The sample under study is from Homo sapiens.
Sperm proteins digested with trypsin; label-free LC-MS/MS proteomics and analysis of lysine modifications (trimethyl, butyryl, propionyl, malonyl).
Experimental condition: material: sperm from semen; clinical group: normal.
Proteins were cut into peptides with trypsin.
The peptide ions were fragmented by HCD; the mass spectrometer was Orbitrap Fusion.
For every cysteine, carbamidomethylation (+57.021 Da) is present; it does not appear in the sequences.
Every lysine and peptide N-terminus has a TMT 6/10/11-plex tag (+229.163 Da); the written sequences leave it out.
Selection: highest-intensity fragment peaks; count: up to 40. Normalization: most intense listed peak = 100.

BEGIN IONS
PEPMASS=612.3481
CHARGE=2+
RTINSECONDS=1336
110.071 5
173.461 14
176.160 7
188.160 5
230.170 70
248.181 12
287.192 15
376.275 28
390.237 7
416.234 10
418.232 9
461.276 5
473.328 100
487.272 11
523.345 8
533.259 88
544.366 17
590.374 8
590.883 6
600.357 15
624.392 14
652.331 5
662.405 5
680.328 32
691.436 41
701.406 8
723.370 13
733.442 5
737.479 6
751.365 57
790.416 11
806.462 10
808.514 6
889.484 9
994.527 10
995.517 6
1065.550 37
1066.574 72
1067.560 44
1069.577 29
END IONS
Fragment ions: [(376.275, "y1 +K"), (473.328, "y2 +P"), (544.366, "y3 +A"), (691.436, "y4 +F"), (806.462, "y5 +D"), (287.192, "b1 +G"), (418.232, "b2 +M"), (533.259, "b3 +D"), (680.328, "b4 +F"), (751.365, "b5 +A"), (390.237, "a2"), (652.331, "a4"), (723.370, "a5"), (230.170, "cleaved tag")]
Potential peptides:
1) GMDFAPK 99%
Mods: only the fixed ones; Molecular formula: C50[13C]8H92N10[15N]2O14S; Calculated mass: 1222.6786 Da; Precursor error: +2.5 ppm; Bond coverage: 6 of 6; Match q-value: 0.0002; Taxon: Homo sapiens; Order not shown by the fragments: none
Apparently also in the isolation window: GEAITFK (2+, m/z 612.38): b2 416.234, b3 487.272, y2 523.345, b4 600.357, y3 624.392, b5 701.406, y4 737.479, y5 808.514